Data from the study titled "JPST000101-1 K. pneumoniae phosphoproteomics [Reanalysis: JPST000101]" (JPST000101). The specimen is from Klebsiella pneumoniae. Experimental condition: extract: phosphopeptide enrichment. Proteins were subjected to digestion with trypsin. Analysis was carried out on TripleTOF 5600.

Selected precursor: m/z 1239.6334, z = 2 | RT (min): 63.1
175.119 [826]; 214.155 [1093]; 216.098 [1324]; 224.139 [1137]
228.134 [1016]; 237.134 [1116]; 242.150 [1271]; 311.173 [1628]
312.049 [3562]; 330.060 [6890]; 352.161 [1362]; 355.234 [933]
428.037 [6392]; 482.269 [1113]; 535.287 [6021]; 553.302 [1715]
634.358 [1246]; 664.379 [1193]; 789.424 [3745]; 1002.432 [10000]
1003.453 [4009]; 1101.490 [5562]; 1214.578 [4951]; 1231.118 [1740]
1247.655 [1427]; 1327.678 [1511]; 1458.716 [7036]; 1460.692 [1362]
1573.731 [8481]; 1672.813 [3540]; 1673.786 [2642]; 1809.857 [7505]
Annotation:
1002.432  y8
1573.731  y13
1809.857  y15
1458.716  y12
1101.490  y9
1214.578  y10
789.424  b7-NH3
1672.813  y14
1231.118  parent-NH3 2+
553.302  b5-NH3
1327.678  y11
1247.655  b11-NH3
352.161  int(HVD)
216.098  int(NT)
242.150  b2
224.139  b2-H2O
237.134  int(VH)
482.269  int(PLRD)
214.155  a2
228.134  int(IN)
355.234  b3
Top hit: QLINTVHVDMLIVPLRDEEDE, 0.99
Modifications: none
Chemical formula: C107H176N28O37S
Calculated monoisotopic mass: 2477.2472 Da
Bond coverage: 10 of 20
From protein: Universal stress protein (uspA, A0A927HTI4)
Position in protein: 125-145
Protein's organism: Klebsiella pneumoniae
Residues whose order the peaks leave open: Q1-L2, N4-V6, P14-E21